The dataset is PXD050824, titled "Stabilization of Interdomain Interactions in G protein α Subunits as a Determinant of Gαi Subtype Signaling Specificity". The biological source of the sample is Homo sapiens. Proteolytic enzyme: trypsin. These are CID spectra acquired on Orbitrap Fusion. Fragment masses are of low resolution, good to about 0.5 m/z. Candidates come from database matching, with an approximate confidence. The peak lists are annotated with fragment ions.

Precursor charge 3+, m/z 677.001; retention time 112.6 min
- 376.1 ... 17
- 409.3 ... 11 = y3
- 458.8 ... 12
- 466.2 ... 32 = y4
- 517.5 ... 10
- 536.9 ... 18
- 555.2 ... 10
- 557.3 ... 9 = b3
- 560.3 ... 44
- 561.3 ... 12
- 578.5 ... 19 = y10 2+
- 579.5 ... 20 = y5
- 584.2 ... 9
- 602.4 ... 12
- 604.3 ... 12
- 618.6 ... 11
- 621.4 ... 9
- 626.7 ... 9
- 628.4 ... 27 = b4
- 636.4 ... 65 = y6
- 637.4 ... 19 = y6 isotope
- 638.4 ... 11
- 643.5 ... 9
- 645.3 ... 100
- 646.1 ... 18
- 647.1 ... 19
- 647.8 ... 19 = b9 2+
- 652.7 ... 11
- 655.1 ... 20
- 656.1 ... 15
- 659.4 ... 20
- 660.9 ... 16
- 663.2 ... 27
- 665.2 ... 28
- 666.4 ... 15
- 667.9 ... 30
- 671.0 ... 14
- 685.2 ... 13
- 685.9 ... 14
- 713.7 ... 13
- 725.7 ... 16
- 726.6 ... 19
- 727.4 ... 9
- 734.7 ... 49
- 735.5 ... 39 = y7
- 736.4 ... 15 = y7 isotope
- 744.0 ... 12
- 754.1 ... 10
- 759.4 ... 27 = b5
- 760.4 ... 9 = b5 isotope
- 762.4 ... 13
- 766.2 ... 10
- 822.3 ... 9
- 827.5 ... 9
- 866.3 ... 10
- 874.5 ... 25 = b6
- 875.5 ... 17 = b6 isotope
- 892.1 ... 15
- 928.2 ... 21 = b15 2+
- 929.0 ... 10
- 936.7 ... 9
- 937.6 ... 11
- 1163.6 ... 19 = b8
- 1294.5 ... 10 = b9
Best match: [TMT6plex]-EVVAMDC[Carbamidomethyl]EMVGLGPHR
Certainty: confident, 99%
Calculated monoisotopic mass: 2027.9794 Da
Share of listed intensity explained: 34%
Cleavages seen: 11 of 15
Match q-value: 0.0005
Species: Homo sapiens
Residues the ladder does not order: E1-V3, C7-E8, P14-H15